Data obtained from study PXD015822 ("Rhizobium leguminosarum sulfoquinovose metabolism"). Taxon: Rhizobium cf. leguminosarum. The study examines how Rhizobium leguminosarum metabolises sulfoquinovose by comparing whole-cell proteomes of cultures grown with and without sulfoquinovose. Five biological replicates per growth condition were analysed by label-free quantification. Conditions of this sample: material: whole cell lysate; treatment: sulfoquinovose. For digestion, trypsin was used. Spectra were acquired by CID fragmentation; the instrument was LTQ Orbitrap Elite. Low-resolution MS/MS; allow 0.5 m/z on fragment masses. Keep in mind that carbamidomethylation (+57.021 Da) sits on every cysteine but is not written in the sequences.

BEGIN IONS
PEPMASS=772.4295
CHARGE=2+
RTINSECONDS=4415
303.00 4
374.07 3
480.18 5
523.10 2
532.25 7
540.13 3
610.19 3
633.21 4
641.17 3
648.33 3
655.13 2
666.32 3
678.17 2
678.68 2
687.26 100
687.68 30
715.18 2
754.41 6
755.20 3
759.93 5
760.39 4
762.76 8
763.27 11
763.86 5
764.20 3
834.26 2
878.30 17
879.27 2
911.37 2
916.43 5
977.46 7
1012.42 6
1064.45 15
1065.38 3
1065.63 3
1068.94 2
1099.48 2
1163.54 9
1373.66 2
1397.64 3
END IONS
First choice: GIPIVSVNMTSANLK
Est. probability: 99%
Error: +0.3 ppm; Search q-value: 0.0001
Fragment assignments: 374.07: y3 | 480.18: b5 | 532.25: y5 | 633.21: y6 | 648.33: b7-H2O | 666.32: b7 | 687.26: y13 2+ | 763.27: prec-H2O 2+ | 878.30: y8 | 879.27: y8 iso1 | 911.37: b9 | 977.46: y9 | 1012.42: b10 | 1064.45: y10 | 1065.38: y10 iso1 | 1099.48: b11 | 1163.54: y11 | 1373.66: y13 | 1397.64: b14